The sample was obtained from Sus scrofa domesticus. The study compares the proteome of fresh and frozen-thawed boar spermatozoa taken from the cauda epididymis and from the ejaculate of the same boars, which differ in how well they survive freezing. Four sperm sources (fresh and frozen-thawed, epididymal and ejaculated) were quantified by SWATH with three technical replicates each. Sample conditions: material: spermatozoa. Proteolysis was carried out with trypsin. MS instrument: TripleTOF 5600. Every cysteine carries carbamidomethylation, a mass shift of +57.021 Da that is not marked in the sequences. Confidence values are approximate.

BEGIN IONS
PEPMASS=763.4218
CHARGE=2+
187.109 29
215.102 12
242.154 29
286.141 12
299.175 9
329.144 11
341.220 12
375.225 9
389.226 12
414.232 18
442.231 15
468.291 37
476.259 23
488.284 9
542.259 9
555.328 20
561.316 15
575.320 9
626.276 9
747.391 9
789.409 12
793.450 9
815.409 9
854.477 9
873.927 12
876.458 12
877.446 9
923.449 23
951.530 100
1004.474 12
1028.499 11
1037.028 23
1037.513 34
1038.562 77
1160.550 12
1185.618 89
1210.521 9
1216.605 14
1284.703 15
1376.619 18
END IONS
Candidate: GALVFSPEGLSPPVR
P(correct): 0.99
Calculated monoisotopic mass: 1524.8300 Da
Error: -0.6 ppm
Explained intensity: 50%
Measured neutral mass: 1524.829 Da
Stretches of unproven order: G1-L3, E8-L10, P12-R15
Fragment assignments:
m/z 468.291: y4
m/z 555.328: y5
m/z 854.477: y8
m/z 951.530: y9
m/z 1038.562: y10
m/z 1185.618: y11
m/z 1284.703: y12
m/z 242.154: b3
m/z 341.220: b4
m/z 488.284: b5
m/z 575.320: b6